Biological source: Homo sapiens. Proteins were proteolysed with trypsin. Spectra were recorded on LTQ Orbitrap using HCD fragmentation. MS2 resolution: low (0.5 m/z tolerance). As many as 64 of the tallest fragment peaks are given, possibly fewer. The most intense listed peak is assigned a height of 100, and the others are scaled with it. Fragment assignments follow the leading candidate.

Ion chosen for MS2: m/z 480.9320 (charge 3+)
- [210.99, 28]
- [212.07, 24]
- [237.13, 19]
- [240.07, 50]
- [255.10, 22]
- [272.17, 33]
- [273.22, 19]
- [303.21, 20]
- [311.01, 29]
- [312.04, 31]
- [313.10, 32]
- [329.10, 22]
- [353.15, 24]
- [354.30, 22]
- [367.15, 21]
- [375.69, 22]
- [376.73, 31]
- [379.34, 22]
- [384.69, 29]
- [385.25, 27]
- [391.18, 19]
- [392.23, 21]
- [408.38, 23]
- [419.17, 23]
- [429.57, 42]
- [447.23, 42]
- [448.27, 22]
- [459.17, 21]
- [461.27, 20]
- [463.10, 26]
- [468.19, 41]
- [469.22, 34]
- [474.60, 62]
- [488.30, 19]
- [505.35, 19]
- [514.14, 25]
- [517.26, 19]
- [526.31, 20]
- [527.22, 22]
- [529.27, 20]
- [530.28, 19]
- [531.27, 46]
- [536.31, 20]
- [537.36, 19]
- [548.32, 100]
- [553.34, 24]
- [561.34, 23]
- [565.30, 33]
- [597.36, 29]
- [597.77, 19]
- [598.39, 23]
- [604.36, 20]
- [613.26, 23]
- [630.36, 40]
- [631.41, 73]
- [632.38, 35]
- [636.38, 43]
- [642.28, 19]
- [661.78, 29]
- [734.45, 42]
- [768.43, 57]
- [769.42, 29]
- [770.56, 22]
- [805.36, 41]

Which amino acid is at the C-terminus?
R (arginine).

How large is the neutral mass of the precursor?
1439.774 Da, which is the difference m/z − 1.00728 multiplied by 3.

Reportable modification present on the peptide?
Yes, the peptide carries cyclisation to pyroglutamate on the N-terminus.

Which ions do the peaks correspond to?
240.07 -> b2, 303.21 -> y2, 353.15 -> b3, 447.23 -> y4, 468.19 -> b4, 526.31 -> b11^2, 548.32 -> y5, 565.30 -> b5, 636.38 -> b6, 734.45 -> y7, 805.36 -> y8

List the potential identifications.
1. [Gln->pyro-Glu]-QKLDPAASVTGSKR, 99%